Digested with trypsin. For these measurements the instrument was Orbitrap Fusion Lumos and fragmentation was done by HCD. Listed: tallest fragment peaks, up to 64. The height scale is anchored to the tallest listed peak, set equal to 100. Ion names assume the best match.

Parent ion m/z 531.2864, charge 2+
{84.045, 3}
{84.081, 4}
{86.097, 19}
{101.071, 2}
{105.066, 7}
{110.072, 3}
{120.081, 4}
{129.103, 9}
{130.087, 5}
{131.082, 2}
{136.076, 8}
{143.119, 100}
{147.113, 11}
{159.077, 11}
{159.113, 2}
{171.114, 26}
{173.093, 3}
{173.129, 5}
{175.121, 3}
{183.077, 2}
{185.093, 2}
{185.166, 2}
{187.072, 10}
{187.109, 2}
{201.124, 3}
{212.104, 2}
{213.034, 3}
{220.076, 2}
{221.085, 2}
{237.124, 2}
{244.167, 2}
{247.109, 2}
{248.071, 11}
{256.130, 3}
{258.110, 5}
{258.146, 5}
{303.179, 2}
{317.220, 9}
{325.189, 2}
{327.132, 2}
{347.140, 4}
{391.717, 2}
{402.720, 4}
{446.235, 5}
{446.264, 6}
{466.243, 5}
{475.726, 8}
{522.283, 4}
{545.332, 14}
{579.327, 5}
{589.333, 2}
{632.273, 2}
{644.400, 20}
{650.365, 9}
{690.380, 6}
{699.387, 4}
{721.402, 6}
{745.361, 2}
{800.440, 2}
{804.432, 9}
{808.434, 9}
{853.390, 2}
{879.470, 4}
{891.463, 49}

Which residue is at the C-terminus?
That is lysine (K).

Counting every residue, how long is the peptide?
10 residues in total.

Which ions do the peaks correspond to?
147.113 is y1 +K, 317.220 is y3 +GI, 446.264 is y4 +E, 545.332 is y5 +V, 644.400 is y6 +V, 804.432 is y7 +C[Carbamidomethyl], 402.720 is y7++, 891.463 is y8 +S, 446.235 is y8++, 171.114 is b2 +AV, 258.146 is b3 +S, 745.361 is b7, 129.103 is y1-H2O, 130.087 is y1-NH3, 143.119 is a2, 522.283 is precursor-H2O++, 159.077 is internal EG-CO, 159.113 is internal VS-CO, 187.072 is internal EG, 187.109 is internal VS, 220.076 is internal SC[Carbamidomethyl]-CO, 248.071 is internal SC[Carbamidomethyl], 347.140 is internal VSC[Carbamidomethyl], 84.045 is immonium E-H2O, 84.081 is immonium K-NH3, 86.097 is immonium L/I

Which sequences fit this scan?
AVSC[Carbamidomethyl]VVEGIK
Probability correct: 0.99

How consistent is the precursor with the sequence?
The expected m/z is 531.2866, making the error -0.4 ppm.

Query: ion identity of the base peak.
That's a2 at m/z 143.119, in other words the first 2 residues (AV), charge 1+, minus CO.

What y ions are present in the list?
y1, y3, y4, y5, y6, y7 and y8.